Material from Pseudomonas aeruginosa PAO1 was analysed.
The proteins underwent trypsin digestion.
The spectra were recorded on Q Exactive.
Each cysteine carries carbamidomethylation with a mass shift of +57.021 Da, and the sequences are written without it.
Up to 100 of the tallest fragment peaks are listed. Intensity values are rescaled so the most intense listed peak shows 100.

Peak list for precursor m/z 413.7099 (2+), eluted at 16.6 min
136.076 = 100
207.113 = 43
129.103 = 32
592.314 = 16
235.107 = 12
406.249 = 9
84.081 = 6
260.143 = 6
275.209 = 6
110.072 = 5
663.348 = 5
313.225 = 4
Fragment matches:
275.209: y2+ +KK
406.249: y3+ +M
592.314: y5+ +GE
663.348: y6+ +A
235.107: b2+ +YA
129.103: y1-H2O+
207.113: a2+
260.143: internal MK
84.081: imm K-NH3
136.076: imm Y
ID: YAGEMKK [0.99]
Modified residues: none
Theoretical neutral mass: 825.4055 Da
Bonds covered: 4 of 6
Protein: Phosphoenolpyruvate carboxykinase (ATP) (pckA, Q9HTZ7)
Position in protein: 179-185
Species: Pseudomonas aeruginosa
Measured neutral mass: 825.405 Da